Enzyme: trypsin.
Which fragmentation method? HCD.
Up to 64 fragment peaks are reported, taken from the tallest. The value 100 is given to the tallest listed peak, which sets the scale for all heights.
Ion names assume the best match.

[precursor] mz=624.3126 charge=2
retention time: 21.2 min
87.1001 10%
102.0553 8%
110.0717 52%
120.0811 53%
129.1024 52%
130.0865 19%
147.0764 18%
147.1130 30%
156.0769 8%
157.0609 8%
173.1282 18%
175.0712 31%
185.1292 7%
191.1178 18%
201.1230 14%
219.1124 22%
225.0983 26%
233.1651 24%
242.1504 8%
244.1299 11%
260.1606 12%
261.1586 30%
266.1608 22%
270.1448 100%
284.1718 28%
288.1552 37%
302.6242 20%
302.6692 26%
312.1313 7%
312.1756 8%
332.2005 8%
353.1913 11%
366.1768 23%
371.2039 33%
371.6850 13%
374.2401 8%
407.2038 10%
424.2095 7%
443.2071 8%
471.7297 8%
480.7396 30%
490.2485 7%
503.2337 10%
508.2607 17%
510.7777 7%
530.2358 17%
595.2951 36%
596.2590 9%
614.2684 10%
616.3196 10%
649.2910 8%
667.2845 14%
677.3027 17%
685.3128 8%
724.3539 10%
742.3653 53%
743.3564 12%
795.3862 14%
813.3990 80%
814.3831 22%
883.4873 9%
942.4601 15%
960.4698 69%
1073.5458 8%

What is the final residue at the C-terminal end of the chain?
The residue is lysine (K).

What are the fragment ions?
147.11 (y1); 284.17 (y2); 371.20 (y3); 508.26 (y4); 595.30 (y5); 742.37 (y6); 371.69 (y6++); 813.40 (y7); 407.20 (y7++); 960.47 (y8); 480.74 (y8++); 1073.55 (y9); 175.07 (b2); 288.16 (b3); 129.10 (y1-H2O); 130.09 (y1-NH3); 266.16 (y2-H2O); 353.19 (y3-H2O); 490.25 (y4-H2O); 724.35 (y6-H2O); 795.39 (y7-H2O); 942.46 (y8-H2O); 471.73 (y8-H2O++); 157.06 (b2-H2O); 270.14 (b3-H2O); 147.08 (a2); 260.16 (a3); 173.13 (SI-CO internal); 191.12 (FA-CO internal); 201.12 (SI internal); 219.11 (FA internal); 225.10 (SH internal); 233.17 (IF-CO internal); 261.16 (IF internal); 312.13 (SHS internal); 443.21 (AFSH internal); 110.07 (imm. H); 120.08 (imm. F)

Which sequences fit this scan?
SSIFAFSHSHK (prob. 99%)
Probable co-eluting peptide: DLHHIC[Carbamidomethyl]VLNK, 2+, precursor 624.83. Ions: 366.18 (b3); 374.24 (y3); 503.23 (b4); 616.32 (b5); 883.49 (y7)